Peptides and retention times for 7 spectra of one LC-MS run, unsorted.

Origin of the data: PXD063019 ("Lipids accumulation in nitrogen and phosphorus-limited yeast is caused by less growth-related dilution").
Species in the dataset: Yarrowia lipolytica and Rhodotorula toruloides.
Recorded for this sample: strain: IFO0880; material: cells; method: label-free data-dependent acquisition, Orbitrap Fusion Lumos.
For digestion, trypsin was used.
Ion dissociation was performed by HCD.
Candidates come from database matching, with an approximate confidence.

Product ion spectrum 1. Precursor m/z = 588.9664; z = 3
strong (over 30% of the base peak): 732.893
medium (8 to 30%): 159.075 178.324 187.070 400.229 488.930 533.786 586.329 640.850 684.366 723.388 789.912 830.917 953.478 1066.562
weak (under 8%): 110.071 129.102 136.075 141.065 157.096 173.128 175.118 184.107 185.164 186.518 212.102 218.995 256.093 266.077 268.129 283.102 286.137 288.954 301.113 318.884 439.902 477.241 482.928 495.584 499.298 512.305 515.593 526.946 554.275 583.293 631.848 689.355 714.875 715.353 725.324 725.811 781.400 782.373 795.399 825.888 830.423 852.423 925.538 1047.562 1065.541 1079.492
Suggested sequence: DANPSTLLTEHSVPQR, confident
Identified fragments:
110.071,imm H
159.075,a2
175.118,y1
184.107,int(NP-CO)
187.070,b2
212.102,int(NP)
268.129,int(PST-H2O)
283.102,b3-H2O
286.137,int(PST)
301.113,b3
400.229,y3
477.241,y8++
488.930,y13+++
499.298,y4
512.305,int(PSTLL)
526.946,y14+++
533.786,y9++
583.293,prec-NH3+++
586.329,y5
631.848,y11-H2O++
640.850,y11++
684.366,y12++
723.388,y6
732.893,y13++
781.400,y14-NH3++
789.912,y14++
852.423,y7
953.478,y8
1066.562,y9
tR = 50.2 min

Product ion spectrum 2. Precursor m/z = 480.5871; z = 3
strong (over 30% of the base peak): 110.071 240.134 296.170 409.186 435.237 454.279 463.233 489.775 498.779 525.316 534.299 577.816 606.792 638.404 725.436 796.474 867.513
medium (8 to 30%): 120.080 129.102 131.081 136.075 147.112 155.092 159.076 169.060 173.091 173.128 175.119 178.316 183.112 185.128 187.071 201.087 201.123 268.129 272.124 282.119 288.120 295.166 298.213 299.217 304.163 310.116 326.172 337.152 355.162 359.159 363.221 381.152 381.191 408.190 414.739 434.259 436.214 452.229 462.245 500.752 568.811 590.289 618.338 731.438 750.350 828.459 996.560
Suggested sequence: EGVSAEAASLAGHLK, confident
Identified fragments:
110.071,imm H
129.102,y1-H2O
147.112,y1
159.076,a2
169.060,b2-H2O
173.091,int(AE-CO)
173.128,int(SL-CO)
183.112,int(SL-H2O)
185.128,int(LA)
187.071,b2
201.087,int(AE)
201.123,int(SL)
268.129,b3-H2O
272.124,int(AEA)
288.120,int(SAE)
355.162,b4-H2O
359.159,int(SAEA)
363.221,y7++
434.259,y9++
454.279,y4
489.775,y10-H2O++
498.779,y10++
525.316,y5
534.299,y11++
568.811,y12-H2O++
577.816,y12++
618.338,y13-H2O++
638.404,y6
725.436,y7
796.474,y8
867.513,y9
996.560,y10
tR = 51.7 min

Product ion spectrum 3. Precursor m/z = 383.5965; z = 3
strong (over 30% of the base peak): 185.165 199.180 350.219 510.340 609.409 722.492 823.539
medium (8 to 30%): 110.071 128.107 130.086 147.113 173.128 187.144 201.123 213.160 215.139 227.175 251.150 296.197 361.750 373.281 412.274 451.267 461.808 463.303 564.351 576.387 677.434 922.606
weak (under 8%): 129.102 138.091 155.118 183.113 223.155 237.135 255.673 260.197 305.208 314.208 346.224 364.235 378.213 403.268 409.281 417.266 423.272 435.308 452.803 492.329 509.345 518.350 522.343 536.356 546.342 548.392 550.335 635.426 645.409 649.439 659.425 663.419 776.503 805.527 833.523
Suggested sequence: IIVTLVHLLK, confident
Identified fragments:
110.071,imm H
129.102,y1-H2O
130.086,y1-NH3
147.113,y1
173.128,int(VT-CO)
183.113,int(VT-H2O)
185.165,int(IV-CO)
187.144,y3++
199.180,a2
201.123,int(VT)
213.160,int(IV)
215.139,int(TL)
223.155,int(HL-CO)
227.175,b2
237.135,int(VH)
251.150,int(HL)
255.673,y4++
260.197,y2
296.197,int(IVT-H2O)
305.208,y5++
314.208,int(IVT)
350.219,int(LVH)
361.750,y6++
364.235,int(HLL)
373.281,y3
403.268,y7-H2O++
409.281,b4-H2O
412.274,y7++
451.267,int(TLVH)
452.803,y8-H2O++
461.808,y8++
463.303,int(LVHL)
492.329,y4-H2O
509.345,y9-H2O++
510.340,y4
518.350,y9++
609.409,y5
722.492,y6
776.503,b7
805.527,y7-H2O
823.539,y7
922.606,y8
tR = 74.0 min

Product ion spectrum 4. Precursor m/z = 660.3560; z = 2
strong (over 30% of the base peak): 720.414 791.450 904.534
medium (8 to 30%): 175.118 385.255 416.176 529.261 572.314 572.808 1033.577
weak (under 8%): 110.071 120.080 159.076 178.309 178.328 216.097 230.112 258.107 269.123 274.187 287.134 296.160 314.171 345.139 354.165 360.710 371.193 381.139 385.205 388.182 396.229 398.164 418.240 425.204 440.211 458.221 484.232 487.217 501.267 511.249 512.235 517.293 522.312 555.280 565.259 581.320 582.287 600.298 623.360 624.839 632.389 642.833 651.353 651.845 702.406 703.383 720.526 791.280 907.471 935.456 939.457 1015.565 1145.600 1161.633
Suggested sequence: ASQELAPTHPIR, confident
Identified fragments:
110.071,imm H
159.076,b2
175.118,y1
216.097,int(SQ)
230.112,int(QE-CO)
258.107,int(QE)
269.123,b3-H2O
287.134,b3
296.160,int(ELA-H2O)
314.171,int(ELA)
345.139,int(SQE)
360.710,y6++
371.193,int(QEL)
385.255,y3
388.182,a4
396.229,y7++
398.164,b4-H2O
416.176,b4
458.221,int(SQEL)
501.267,a5
511.249,b5-H2O
512.235,b5-NH3
517.293,y9++
522.312,y4
529.261,b5
572.314,y10-H2O++
572.808,y10-NH3++
581.320,y10++
582.287,b6-H2O
600.298,b6
623.360,y5
624.839,y11++
651.353,prec-H2O++
651.845,prec-NH3++
702.406,y6-H2O
703.383,y6-NH3
720.414,y6
791.450,y7
904.534,y8
935.456,b9
1015.565,y9-H2O
1033.577,y9
1145.600,b11
1161.633,y10
tR = 43.1 min

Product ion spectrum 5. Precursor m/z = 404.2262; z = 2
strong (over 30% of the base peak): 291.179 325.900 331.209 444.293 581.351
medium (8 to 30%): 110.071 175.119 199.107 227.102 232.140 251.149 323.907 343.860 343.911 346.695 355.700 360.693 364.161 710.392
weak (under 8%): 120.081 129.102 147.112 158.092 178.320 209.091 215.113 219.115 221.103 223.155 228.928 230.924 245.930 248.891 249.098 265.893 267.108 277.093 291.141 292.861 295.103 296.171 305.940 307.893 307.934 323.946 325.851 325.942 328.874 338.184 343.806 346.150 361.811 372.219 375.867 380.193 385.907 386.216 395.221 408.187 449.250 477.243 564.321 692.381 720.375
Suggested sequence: PEHLVGR, confident
Identified fragments:
110.071,imm H
158.092,y1-NH3
175.119,y1
199.107,a2
209.091,b2-H2O
215.113,y2-NH3
223.155,int(HL-CO)
227.102,b2
232.140,y2
249.098,int(EH-H2O)
251.149,int(HL)
267.108,int(EH)
291.179,y5++
331.209,y3
346.150,b3-H2O
346.695,y6-H2O++
355.700,y6++
364.161,b3
380.193,int(EHL)
395.221,prec-H2O++
444.293,y4
449.250,a4
477.243,b4
564.321,y5-NH3
581.351,y5
692.381,y6-H2O
710.392,y6
tR = 28.7 min

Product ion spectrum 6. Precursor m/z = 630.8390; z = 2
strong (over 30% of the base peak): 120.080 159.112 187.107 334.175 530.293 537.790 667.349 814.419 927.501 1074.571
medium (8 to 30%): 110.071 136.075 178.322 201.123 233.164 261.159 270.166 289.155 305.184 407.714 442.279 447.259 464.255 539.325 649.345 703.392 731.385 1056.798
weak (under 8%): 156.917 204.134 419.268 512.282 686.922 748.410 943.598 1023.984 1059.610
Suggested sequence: SVFLFHPQTGK, confident
Identified fragments:
110.071,imm H
120.080,imm F
159.112,a2
187.107,b2
204.134,y2
233.164,int(FL-CO)
261.159,int(FL)
305.184,y3
334.175,b3
407.714,y7++
419.268,a4
447.259,b4
464.255,y8++
512.282,y5-H2O
530.293,y5
537.790,y9++
649.345,y6-H2O
667.349,y6
703.392,a6
731.385,b6
814.419,y7
927.501,y8
1074.571,y9
tR = 71.4 min

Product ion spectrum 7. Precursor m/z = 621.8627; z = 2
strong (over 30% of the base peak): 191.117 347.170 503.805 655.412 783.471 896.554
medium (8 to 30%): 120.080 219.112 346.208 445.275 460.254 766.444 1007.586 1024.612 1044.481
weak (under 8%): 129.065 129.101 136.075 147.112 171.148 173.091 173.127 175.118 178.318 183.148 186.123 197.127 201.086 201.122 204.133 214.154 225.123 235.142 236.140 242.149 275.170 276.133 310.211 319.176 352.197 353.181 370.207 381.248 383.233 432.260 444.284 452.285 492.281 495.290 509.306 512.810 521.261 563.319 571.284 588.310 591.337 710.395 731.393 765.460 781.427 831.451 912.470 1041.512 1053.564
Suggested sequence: AFQIQPIVAAGK, confident
Identified fragments:
120.080,imm F
129.065,int(AG)
129.101,y1-H2O
147.112,y1
186.123,y2-H2O
191.117,a2
204.133,y2
214.154,int(QI-CO)
219.112,b2
242.149,int(QI)
275.170,y3
276.133,int(FQ)
310.211,int(PIV)
319.176,a3
346.208,y4
347.170,b3
370.207,int(QIQ)
381.248,int(PIVA)
432.260,a4
445.275,y5
452.285,int(IQPI)
460.254,b4
509.306,int(PIVAAG)
512.810,y10++
571.284,b5-NH3
588.310,b5
655.412,y7
766.444,y8-NH3
781.427,b7-NH3
783.471,y8
896.554,y9
1007.586,y10-NH3
1024.612,y10
tR = 61.8 min